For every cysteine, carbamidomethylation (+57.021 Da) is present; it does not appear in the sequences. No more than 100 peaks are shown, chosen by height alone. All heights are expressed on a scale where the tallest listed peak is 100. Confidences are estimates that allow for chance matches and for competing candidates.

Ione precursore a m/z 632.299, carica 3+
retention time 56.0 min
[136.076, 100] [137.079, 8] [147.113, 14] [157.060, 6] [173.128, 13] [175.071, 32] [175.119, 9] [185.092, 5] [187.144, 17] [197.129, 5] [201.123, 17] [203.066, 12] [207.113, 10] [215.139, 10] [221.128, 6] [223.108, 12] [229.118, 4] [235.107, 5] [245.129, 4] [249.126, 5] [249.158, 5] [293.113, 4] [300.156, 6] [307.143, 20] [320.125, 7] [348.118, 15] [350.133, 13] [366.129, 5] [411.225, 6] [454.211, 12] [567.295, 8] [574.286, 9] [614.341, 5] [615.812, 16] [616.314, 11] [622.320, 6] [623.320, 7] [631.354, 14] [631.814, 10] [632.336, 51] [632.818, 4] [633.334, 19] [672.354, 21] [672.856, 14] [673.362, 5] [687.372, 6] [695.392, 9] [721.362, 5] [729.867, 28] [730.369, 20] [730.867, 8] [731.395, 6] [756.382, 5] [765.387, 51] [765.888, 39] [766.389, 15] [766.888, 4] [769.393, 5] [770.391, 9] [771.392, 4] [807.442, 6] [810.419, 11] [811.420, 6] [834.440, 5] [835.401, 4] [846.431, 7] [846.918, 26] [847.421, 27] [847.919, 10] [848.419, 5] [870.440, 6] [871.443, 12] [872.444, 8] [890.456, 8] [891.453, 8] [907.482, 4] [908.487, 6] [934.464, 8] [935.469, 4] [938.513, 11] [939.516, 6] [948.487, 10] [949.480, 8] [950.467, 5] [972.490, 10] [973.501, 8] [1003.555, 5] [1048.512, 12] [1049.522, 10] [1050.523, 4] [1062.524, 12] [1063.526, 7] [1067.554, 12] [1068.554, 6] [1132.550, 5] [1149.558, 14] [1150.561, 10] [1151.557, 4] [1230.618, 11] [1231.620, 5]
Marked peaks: y1 = 147.11, y2 = 307.14, y3 = 454.21, y4 = 567.30, y5 = 695.39, y6 = 810.42, y7 = 938.51, y8 = 1067.55, y9 = 1230.62, y9++ = 615.81, y10++ = 672.35, y11++ = 729.87, y12++ = 765.39, y13++ = 846.92, b2 = 203.07, b3 = 366.13, y12-H2O++ = 756.38, b3-H2O = 348.12, a2 = 175.07, internal DL-CO = 201.12, internal YA-CO = 207.11, internal DL = 229.12, internal YA = 235.11, internal YE = 293.11, internal ADL = 300.16, internal YAD = 350.13, immonium Y = 136.08, immonium Y M+1 = 137.08, y9++ M+1 = 616.31, y10++ M+1 = 672.86, y10++ M+2 = 673.36, y11++ M+1 = 730.37, y11++ M+2 = 730.87, y12++ M+1 = 765.89, y12++ M+2 = 766.39, y12++ M+3 = 766.89, y6 M+1 = 811.42, y13++ M+1 = 847.42, y13++ M+2 = 847.92, y13++ M+3 = 848.42, y7 M+1 = 939.52, y8 M+1 = 1068.55, y9 M+1 = 1231.62
Candidate: DSYADLYEKDKLFCK, probability 0.99
Elemental formula: C85H127N19O28S | Monoisotopic mass: 1893.8819 Da | Bonds covered: 13 of 14 | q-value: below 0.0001 | Protein match: pyridoxal 5'-phosphate synthase (100678935, A0A7M7QIQ2) | Location: 121-135 | Species: Nasonia vitripennis

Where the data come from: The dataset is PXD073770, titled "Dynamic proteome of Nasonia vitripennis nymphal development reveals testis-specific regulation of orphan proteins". Sample from Nasonia vitripennis. The proteins had been digested by trypsin. Which instrument? Q Exactive HF.